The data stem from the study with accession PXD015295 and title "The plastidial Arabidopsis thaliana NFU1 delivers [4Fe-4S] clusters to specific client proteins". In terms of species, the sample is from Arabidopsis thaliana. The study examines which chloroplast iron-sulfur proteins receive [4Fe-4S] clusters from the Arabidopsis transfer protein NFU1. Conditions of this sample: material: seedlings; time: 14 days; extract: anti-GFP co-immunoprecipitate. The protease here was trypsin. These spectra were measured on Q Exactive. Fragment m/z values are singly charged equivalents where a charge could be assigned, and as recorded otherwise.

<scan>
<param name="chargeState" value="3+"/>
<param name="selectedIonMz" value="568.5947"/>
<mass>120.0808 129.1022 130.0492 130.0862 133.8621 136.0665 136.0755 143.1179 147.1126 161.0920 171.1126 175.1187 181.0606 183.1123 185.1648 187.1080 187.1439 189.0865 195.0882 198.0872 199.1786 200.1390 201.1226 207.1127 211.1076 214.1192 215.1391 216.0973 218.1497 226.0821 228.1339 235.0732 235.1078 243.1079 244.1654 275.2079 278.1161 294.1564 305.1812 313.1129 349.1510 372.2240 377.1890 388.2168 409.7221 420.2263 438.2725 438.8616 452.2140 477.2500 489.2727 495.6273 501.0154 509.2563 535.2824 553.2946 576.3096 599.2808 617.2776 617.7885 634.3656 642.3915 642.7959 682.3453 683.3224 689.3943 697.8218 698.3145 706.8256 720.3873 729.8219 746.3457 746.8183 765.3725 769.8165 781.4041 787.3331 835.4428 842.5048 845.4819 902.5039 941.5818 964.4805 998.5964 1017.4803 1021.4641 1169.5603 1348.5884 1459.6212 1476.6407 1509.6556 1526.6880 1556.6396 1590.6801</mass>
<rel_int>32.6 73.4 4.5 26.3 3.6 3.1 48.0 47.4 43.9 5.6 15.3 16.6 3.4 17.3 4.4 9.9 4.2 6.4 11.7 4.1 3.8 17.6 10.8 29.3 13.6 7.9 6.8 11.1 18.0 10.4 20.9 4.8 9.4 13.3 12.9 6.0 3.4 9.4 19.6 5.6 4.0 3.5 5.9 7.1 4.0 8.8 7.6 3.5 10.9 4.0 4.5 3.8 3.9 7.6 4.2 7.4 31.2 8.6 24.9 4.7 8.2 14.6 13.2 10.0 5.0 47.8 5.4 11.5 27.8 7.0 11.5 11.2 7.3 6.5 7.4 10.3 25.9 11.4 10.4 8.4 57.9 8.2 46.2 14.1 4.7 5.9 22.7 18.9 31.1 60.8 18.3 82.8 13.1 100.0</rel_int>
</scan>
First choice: INQDTDRDFFM(+15.99)SAK (0.99)
Mods: oxidation on M11
Error: +0.1 ppm
Backbone bonds with an ion: 11 of 13
Precursor neutral mass: 1702.762 Da
Fragment ions: 120.0808 imm. F, 129.1022 y1-H2O+, 130.0862 y1-NH3+, 147.1126 y1+, 200.1390 a2+, 201.1226 y2-NH3+, 211.1076 b2-NH3+, 218.1497 y2+, 228.1339 b2+, 305.1812 y3+, 388.2168 y4-CH4SO+, 452.2140 y4+, 535.2824 y5-CH4SO+, 599.2808 y5+, 617.2776 y10++, 729.8219 y12-H2O++, 746.3457 y6+, 787.3331 y13-NH3++, 1017.4803 y8+, 1169.5603 y10-CH4SO+, 1348.5884 y11+, 1459.6212 y12-NH3+, 1476.6407 y12+, 1526.6880 y13-CH4SO+, 1590.6801 y13+